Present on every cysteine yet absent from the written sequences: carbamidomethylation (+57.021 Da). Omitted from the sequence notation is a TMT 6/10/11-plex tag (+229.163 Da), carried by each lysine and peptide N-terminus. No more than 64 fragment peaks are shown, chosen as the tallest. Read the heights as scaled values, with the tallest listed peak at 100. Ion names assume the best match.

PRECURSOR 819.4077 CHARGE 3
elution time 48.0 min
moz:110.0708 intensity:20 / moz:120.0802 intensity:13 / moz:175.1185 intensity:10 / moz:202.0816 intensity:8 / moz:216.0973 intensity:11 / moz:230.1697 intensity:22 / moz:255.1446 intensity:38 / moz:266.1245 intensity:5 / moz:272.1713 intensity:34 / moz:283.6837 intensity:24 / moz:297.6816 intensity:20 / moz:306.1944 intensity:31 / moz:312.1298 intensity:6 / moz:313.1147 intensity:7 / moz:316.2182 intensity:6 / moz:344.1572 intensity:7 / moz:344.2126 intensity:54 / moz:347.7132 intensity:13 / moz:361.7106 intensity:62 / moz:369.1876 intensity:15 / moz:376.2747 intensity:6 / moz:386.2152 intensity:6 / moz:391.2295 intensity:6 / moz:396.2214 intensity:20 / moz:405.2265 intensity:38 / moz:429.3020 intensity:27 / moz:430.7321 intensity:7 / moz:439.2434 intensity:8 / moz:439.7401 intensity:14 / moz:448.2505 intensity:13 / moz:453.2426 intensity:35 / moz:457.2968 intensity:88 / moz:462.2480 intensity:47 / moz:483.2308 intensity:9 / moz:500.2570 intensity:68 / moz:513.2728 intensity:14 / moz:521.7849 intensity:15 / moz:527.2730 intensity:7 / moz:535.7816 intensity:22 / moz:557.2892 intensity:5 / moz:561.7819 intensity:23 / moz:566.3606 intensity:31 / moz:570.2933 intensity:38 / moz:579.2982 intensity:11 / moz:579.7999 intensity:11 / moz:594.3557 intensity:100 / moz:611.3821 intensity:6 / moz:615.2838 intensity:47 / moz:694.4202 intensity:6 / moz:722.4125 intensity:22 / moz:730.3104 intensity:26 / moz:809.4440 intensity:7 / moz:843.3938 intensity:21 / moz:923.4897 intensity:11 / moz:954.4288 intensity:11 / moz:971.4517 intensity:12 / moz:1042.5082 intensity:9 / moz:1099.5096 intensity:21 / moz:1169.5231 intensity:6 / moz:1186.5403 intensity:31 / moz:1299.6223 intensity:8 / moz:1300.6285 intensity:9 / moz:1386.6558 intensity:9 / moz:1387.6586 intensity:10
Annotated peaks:
110.0708: imm H
120.0802: imm F
175.1185: y(1)+
202.0816: internal SN
216.0973: internal QS
230.1697: tag ion
255.1446: y(2)-NH3+
266.1245: internal HQ
272.1713: y(2)+
297.6816: b(3)++
316.2182: a(1)+
344.1572: internal SGAQ
344.2126: b(1)+
361.7106: b(4)++
369.1876: y(3)-NH3+
386.2152: y(3)+
396.2214: b(5)-H2O++
405.2265: b(5)++
429.3020: a(2)+
453.2426: b(6)-H2O++
457.2968: b(2)+
462.2480: b(6)++
483.2308: y(4)-NH3+
500.2570: y(4)+
527.2730: b(7)-NH3++
535.7816: b(7)++
566.3606: a(3)+
570.2933: b(8)-H2O++
579.2982: b(8)++
579.7999: b(8)++ isotope
594.3557: b(3)+
615.2838: y(5)+
694.4202: a(4)+
722.4125: b(4)+
730.3104: y(6)+
809.4440: b(5)+
843.3938: y(7)+
923.4897: b(6)+
954.4288: y(8)-NH3+
971.4517: y(8)+
1099.5096: y(10)+
1169.5231: y(11)-NH3+
1186.5403: y(11)+
1299.6223: y(12)+
1300.6285: y(12)+ isotope
1386.6558: y(13)+
1387.6586: y(13)+ isotope
Proposed sequence: NLHQSNFSLSGAQIDDNNPR
Confidence in the match: almost certain, 99%
Runners-up: none
Molecular formula: C100[13C]4H163N32[15N]O36 | Matched intensity: 85% | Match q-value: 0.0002 | Neutral mass: 2455.201 Da

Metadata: The study's record names Homo sapiens and Mus musculus. Experimental condition: method: TMT isobaric labelling, high pH reversed-phase fractionation, nanoLC-MS/MS DDA; fraction: fraction 10. Protease for the digest: trypsin. How were the ions fragmented? By HCD.